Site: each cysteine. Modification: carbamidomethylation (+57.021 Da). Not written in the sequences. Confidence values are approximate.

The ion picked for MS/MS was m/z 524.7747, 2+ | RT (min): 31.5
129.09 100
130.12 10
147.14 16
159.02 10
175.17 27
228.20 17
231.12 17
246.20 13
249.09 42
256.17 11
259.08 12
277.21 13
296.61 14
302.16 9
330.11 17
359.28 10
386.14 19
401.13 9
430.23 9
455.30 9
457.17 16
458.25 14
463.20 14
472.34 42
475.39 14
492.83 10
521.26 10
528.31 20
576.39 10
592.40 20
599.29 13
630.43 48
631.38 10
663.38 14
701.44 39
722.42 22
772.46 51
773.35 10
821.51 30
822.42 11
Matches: {"EFAAGTPVTR": "99%"}
Elemental formula: C46H73N13O15 | Error: -0.1 ppm | Share of listed intensity explained: 40% | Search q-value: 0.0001 | From protein: Oxidoreductase, FAD-linked (MSMEI_0438, I7G395) | Protein's organism: Mycolicibacterium smegmatis | Precursor neutral mass: 1047.535 Da | Order not fixed by the main ion series: E1-F2, G5-T6, P7-T9
Assigned peaks:
* 772.46 = y8
* 630.43 = y6
* 472.34 = y4
* 249.09 = a2
* 701.44 = y7
* 175.17 = y1
* 330.11 = b3-H2O
* 277.21 = b2
* 259.08 = b2-H2O
* 631.38 = y6 iso1
* 455.30 = y4-NH3
* 401.13 = b4-H2O

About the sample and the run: The sample was sourced from Mycolicibacterium smegmatis. The sample: material: whole cells; medium: Middlebrook 7H9; time: mid-exponential phase (OD600 0.8); genotype: nagA deletion mutant. Proteins were cut into peptides with trypsin. Run on Orbitrap Fusion. Fragment tolerance: 0.5 m/z.